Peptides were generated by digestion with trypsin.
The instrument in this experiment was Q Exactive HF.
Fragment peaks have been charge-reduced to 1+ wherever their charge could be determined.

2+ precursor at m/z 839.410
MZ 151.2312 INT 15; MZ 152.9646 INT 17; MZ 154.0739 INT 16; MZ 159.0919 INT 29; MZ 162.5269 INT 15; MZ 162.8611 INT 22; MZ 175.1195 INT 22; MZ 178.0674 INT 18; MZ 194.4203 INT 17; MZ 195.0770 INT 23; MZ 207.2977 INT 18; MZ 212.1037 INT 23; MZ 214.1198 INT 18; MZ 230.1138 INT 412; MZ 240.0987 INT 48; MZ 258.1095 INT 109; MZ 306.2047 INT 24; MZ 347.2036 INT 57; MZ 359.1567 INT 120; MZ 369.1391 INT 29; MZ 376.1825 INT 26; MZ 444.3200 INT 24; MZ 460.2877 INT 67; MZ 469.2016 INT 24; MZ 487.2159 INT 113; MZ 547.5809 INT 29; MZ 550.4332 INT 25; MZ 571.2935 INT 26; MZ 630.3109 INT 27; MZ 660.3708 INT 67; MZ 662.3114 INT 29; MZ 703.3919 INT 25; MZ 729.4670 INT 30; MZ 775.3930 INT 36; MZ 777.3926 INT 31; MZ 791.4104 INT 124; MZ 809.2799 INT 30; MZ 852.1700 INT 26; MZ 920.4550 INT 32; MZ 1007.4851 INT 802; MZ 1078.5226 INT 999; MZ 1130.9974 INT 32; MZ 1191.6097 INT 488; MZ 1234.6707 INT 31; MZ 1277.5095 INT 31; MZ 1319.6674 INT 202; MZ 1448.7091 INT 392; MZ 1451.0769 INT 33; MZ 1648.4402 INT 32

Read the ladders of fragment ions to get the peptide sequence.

The neutral mass is 1676.805 Da for the 2+ precursor at m/z 839.410.

y fragments, read from the C-terminus, starting with one water and one proton (19.018):
y1 175.1195: +156.1017 = R
y3 347.2036: +172.0841 = a mass that would fit A + T
y4 460.2877: +113.0841 = L/I
y6 660.3708: +200.0831 = a mass that would fit A + E
y7 791.4104: +131.0396 = M
y8 920.4550: +129.0446 = E
y9 1007.4851: +87.0301 = S
y10 1078.5226: +71.0375 = A
y11 1191.6097: +113.0871 = L/I
y12 1319.6674: +128.0577 = Q
y13 1448.7091: +129.0417 = E
Step from the last y ion to MH+: 229.10 = a mass that would fit Q + T

Reading from the N-terminal end, the b series starts at a proton (1.007):
b2 230.1138: +229.1065 = a mass that would fit Q + T
b3 359.1567: +129.0429 = E
b4 487.2159: +128.0592 = Q

What the steps support is (229.1065 Da)EQLASEM(200.0831 Da)L(172.0841 Da)R; they leave the rest open. I and L are not distinguished.

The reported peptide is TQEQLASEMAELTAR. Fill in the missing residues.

229.1065 = TQ (calculated 229.106)
200.0831 = AE (calculated 200.080)
172.0841 = TA (calculated 172.085)
The peptide's calculated mass is 1676.804 Da.

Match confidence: 99%
Matched peaks:
ion	m/z
y1	175.1195
b2-H2O	212.1037
b2	230.1138
internal QE-H2O	240.0987
internal QE	258.1095
y3	347.2036
b3	359.1567
y4	460.2877
b4-H2O	469.2016
b4	487.2159
y6	660.3708
y7	791.4104
y8	920.4550
y9	1007.4851
y10	1078.5226
y11	1191.6097
y12	1319.6674
y13	1448.7091